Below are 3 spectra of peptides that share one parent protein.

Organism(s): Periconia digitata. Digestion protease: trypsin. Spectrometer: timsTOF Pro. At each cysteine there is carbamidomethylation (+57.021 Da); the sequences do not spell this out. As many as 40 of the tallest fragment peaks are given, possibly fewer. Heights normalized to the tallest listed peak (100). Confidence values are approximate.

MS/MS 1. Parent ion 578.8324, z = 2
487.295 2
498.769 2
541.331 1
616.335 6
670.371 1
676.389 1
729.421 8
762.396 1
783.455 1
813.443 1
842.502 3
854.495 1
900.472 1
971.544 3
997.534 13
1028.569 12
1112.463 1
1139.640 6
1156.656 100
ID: KGELLELAQR
Posterior probability: 0.99
Competing matches: none found
Peaks accounted for:
487.295 2 y4
498.769 2 ?
541.331 1 b5
616.335 6 y5
670.371 1 b6
676.389 1 ?
729.421 8 y6
762.396 1 ?
783.455 1 b7
813.443 1 ?
842.502 3 y7
854.495 1 b8
900.472 1 ?
971.544 3 y8
997.534 13 ?
1028.569 12 y9
1112.463 1 ?
1139.640 6 ?
1156.656 100 precursor

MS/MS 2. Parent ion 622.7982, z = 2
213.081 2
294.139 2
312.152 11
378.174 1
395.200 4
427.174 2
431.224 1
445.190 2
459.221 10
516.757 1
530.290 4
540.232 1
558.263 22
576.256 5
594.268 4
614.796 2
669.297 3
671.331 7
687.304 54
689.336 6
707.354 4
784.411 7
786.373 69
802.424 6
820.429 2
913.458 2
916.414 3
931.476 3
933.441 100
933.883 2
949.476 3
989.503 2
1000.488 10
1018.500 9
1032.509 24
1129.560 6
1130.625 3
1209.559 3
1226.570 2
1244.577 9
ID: DPVFVEYYGR
Posterior probability: 0.99
Competing matches: none found
Peaks accounted for:
213.081 2 ?
294.139 2 b3-H2O
312.152 11 b3
378.174 1 y3-NH3
395.200 4 y3
427.174 2 ?
431.224 1 a4
445.190 2 ?
459.221 10 b4
516.757 1 y8^2
530.290 4 ?
540.232 1 ?
558.263 22 y4
576.256 5 ?
594.268 4 ?
614.796 2 ?
669.297 3 y5-H2O
671.331 7 ?
687.304 54 y5
689.336 6 ?
707.354 4 ?
784.411 7 ?
786.373 69 y6
802.424 6 ?
820.429 2 ?
913.458 2 ?
916.414 3 y7-NH3
931.476 3 ?
933.441 100 y7
933.883 2 ?
949.476 3 ?
989.503 2 ?
1000.488 10 ?
1018.500 9 ?
1032.509 24 y8
1129.560 6 y9
1130.625 3 ?
1209.559 3 ?
1226.570 2 ?
1244.577 9 ?

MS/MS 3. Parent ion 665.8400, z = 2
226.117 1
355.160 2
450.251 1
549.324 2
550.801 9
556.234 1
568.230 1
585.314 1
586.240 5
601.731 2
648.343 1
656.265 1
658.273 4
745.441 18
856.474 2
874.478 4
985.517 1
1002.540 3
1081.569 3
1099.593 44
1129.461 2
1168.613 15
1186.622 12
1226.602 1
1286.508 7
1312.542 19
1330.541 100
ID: GSSPQEPVVTTTK
Posterior probability: 0.99
Competing matches: none found
Peaks accounted for:
226.117 1 int(PQ)
355.160 2 int(PQE)
450.251 1 y4
549.324 2 y5
550.801 9 ?
556.234 1 ?
568.230 1 b6-H2O
585.314 1 ?
586.240 5 b6
601.731 2 ?
648.343 1 ?
656.265 1 ?
658.273 4 ?
745.441 18 y7
856.474 2 y8-H2O
874.478 4 y8
985.517 1 y9-NH3
1002.540 3 y9
1081.569 3 y10-H2O
1099.593 44 y10
1129.461 2 ?
1168.613 15 y11-H2O
1186.622 12 y11
1226.602 1 ?
1286.508 7 ?
1312.542 19 ?
1330.541 100 ?

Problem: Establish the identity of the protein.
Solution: Uncharacterized protein (PDIGIT_LOCUS184, A0A9W4XFZ5).

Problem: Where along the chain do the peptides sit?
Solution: KGELLELAQR (11-20), DPVFVEYYGR (52-61), GSSPQEPVVTTTK (69-81).

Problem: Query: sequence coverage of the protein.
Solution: Coverage by residue: 33 of 364 (9%).